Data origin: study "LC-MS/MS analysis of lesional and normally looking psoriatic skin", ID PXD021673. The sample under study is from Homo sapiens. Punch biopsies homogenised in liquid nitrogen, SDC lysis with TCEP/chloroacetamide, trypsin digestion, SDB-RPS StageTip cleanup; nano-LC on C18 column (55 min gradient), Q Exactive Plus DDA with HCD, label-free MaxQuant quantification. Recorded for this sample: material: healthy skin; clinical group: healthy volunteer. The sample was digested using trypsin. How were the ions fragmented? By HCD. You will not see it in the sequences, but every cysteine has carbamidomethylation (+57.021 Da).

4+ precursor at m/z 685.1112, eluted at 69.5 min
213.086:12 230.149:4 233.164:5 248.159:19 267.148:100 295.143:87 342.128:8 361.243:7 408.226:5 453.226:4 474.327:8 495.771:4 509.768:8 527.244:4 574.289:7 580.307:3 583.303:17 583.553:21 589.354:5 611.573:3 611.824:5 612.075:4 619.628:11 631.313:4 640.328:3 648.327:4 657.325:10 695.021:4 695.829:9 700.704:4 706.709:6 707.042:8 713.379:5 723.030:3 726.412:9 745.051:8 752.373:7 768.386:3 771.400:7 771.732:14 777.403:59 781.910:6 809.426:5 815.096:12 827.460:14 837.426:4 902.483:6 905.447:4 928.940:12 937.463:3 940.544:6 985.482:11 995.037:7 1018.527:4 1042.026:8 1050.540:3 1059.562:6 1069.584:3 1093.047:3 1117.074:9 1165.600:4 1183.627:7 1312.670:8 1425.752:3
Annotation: y2+ at 248.159 | y3+ at 361.243 | y4+ at 474.327 | y5+ at 589.354 | y6+ at 726.412 | y7+ at 827.460 | y8+ at 940.544 | y9+ at 1069.584 | y10+ at 1183.627 | y13++ at 781.910 | y15++ at 902.483 | y17++ at 995.037 | y18++ at 1059.562 | y18+++ at 706.709 | y19++ at 1117.074 | y19+++ at 745.051 | y20++ at 1165.600 | y20+++ at 777.403 | y20++++ at 583.303 | y21+++ at 815.096 | y21++++ at 611.573 | b2+ at 295.143 | b3+ at 408.226 | b11+ at 1312.670 | b12+ at 1425.752 | b12++ at 713.379 | y2-H2O+ at 230.149 | y14-NH3++ at 837.426 | b11-NH3++ at 648.327 | a2+ at 267.148 | internal PD at 213.086 | internal PDE at 342.128 | internal PDEGK at 527.244 | internal PDEGKL at 640.328 | y20++++ 13C at 583.553 | y21++++ 13C at 611.824 | y21++++ 13C2 at 612.075 | y18+++ 13C at 707.042
Hits:
#1 FFLPDEGKLQHLENELTHDIITK [99%]
Formula: C125H193N31O38 | Calculated mass: 2736.4123 Da | Precursor mass error: +1.2 ppm | Intensity explained: 76% | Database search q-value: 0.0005 | Protein match: Alpha-1-antitrypsin (SERPINA1, P01009) | Position in protein: 276-298 | Species: Homo sapiens | Observed mass: 2736.416 Da | Peptide ends: one end was not made by the enzyme